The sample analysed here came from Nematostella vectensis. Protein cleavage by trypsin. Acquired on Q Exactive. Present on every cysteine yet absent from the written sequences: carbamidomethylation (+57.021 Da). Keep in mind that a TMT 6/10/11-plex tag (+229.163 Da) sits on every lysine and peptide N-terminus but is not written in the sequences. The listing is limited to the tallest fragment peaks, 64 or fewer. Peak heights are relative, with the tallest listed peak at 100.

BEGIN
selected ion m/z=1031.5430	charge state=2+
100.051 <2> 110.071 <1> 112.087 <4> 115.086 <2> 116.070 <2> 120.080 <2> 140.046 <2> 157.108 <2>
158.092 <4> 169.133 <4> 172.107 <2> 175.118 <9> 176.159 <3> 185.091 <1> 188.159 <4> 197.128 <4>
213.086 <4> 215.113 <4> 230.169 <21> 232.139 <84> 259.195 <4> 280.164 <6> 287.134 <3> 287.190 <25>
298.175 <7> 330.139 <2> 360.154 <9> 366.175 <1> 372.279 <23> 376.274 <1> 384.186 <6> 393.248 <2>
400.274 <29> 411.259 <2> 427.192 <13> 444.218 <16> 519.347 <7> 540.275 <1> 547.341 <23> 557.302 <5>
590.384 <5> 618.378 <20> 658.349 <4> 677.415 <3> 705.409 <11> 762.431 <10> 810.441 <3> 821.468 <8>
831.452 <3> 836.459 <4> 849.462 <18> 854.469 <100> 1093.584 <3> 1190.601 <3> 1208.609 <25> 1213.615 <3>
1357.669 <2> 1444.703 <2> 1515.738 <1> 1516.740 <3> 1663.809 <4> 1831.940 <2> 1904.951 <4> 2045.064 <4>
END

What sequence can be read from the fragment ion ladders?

Neutral mass 2061.071 Da (precursor m/z 1031.5430, 2+).

y-ion series, C-terminus onward, starting at 19.018 (water plus a proton):
y1 175.118: +156.100 = R
y2 232.139: +57.021 = G
y4 444.218: +212.079 = possibly D + P
y5 557.302: +113.084 = L/I
y6 658.349: +101.047 = T
y8 854.469: +196.120 = possibly P + V
y? 1213.615: +359.146 = a gap (residues unknown)
y? 1357.669: +144.054 = possibly G + S
y? 1444.703: +87.034 = S
y? 1515.738: +71.035 = A
Remainder from the last y ion to MH+: 546.34 = a gap (residues unknown)

b ladder, starting at 1.007 for a proton, read from the N-terminus:
b1 287.190: +286.183 = G with the terminal +229.16
b2 400.274: +113.084 = L/I
b3 547.341: +147.067 = F
b4 618.378: +71.037 = A
b5 705.409: +87.031 = S
b6 762.431: +57.022 = G
b7 849.462: +87.031 = S
b9 1093.584: +244.122 = possibly F + P, or L/I + M
b10 1208.609: +115.025 = D

So far the sequence reads GLFASGS<244.122>D<196.120>TL<212.079>GR, with masses in place of the unread parts. Read L as L or I.

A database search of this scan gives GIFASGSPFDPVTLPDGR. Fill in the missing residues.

244.122: PF, 244.121 by calculation
196.120: PV, 196.121 by calculation
212.079: PD, 212.080 by calculation
The whole peptide comes to 2061.073 Da, against 2061.071 measured.

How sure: 0.99
Fragment annotation: 112.087 imm R-NH3, 120.080 imm F, 157.108 y1-H2O, 158.092 y1-NH3, 169.133 internal PV-CO, 175.118 y1, 185.091 internal SP, 197.128 internal PV, 213.086 internal DP, 215.113 y2-NH3, 230.169 whole tag, 232.139 y2, 259.195 a1, 280.164 internal PVT-H2O, 287.190 b1, 298.175 internal PVT, 330.139 y3-NH3, 360.154 internal PFD, 372.279 a2, 400.274 b2, 411.259 internal PVTL, 427.192 y4-NH3, 444.218 y4, 519.347 a3, 540.275 y5-NH3, 547.341 b3, 557.302 y5, 590.384 a4, 618.378 b4, 658.349 y6, 677.415 a5, 705.409 b5, 762.431 b6, 821.468 a7, 831.452 b7-H2O, 836.459 y8-H2O, 849.462 b7, 854.469 y8, 1093.584 b9, 1190.601 b10-H2O, 1208.609 b10, 1213.615 y11, 1357.669 y13, 1444.703 y14, 1515.738 y15